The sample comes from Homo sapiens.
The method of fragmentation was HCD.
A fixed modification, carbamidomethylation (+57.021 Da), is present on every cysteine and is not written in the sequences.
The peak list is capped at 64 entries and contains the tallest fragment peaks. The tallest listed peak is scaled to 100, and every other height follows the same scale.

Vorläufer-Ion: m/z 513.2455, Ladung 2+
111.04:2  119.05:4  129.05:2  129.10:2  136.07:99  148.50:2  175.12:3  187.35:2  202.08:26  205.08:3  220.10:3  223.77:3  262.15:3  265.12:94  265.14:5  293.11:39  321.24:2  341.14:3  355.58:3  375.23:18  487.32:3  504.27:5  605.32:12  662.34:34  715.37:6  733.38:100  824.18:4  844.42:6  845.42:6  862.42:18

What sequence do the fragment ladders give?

The neutral mass is 1024.476 Da for the 2+ precursor at m/z 513.2455.

y series from the C-terminal end, starting value H2O + H+ (19.018):
y1 175.12: +156.10 = R
y2 262.15: +87.03 = S
y3 375.23: +113.08 = L/I
y4 504.27: +129.04 = E
y5 605.32: +101.05 = T
y6 662.34: +57.02 = G
y7 733.38: +71.04 = A
y8 862.42: +129.04 = E
Taking the last y ion from MH+ leaves 163.06 = Y

The peptide in the match is YEAGTEISR, at 1024.483 Da by calculation. Note that the steps do not separate L from I.

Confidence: 0.99
Explained peaks: 136.07 (immonium Y), 175.12 (y1), 262.15 (y2), 265.12 (a2), 293.11 (b2), 375.23 (y3), 504.27 (y4), 605.32 (y5), 662.34 (y6), 715.37 (y7-H2O), 733.38 (y7), 844.42 (y8-H2O), 845.42 (y8-H2O 13C), 862.42 (y8)